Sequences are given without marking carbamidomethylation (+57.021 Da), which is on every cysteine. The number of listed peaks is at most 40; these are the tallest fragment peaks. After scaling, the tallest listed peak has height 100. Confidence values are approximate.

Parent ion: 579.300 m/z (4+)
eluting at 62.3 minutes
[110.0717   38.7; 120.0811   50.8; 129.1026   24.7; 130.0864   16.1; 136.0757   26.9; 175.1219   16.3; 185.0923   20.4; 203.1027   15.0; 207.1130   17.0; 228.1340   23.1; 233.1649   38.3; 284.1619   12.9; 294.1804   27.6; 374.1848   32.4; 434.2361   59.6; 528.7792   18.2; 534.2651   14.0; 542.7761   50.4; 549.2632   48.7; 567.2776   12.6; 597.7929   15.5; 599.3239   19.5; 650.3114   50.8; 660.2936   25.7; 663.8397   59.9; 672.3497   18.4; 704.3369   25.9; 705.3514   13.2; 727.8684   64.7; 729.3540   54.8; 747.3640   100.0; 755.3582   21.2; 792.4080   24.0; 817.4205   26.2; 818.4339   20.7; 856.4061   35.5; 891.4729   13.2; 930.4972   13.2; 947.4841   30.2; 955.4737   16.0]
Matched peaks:
175.12  y1 +R
434.24  y4 +STA
549.26  y5 +D
650.31  y6 +T
747.36  y7 +P
374.18  y7^2+
947.48  b8
542.78  b9^2+ +H
599.32  b10^2+ +I
663.84  b11^2+ +E
727.87  b12^2+ +Q
729.35  y7-H2O
534.27  b9-NH3^2+
233.16  a2
228.13  internal LN
110.07  imm H
120.08  imm F
What it could be:
1. FLNAHNLHHIEQIPTDSTAR: 99%
Modified residues: none
Molecular formula: C101H156N32O31
Source protein: Bifunctional chorismate mutase/prephenate dehydratase (pheA, A0AAI8MLF3)
Organism: Helicobacter cinaedi
Precursor neutral mass: 2313.171 Da
Order not shown by the fragments: F1-H8, S17-A19

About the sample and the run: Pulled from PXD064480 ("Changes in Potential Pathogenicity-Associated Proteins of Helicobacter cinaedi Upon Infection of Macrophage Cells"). The sample material stems from Helicobacter cinaedi CCUG 18818 = ATCC BAA-847. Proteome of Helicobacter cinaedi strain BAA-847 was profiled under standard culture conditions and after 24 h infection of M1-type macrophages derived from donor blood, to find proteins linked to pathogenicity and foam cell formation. The sample: strain: ATCC BAA-847. Peptides were produced with trypsin as the protease. Instrument | Q Exactive HF.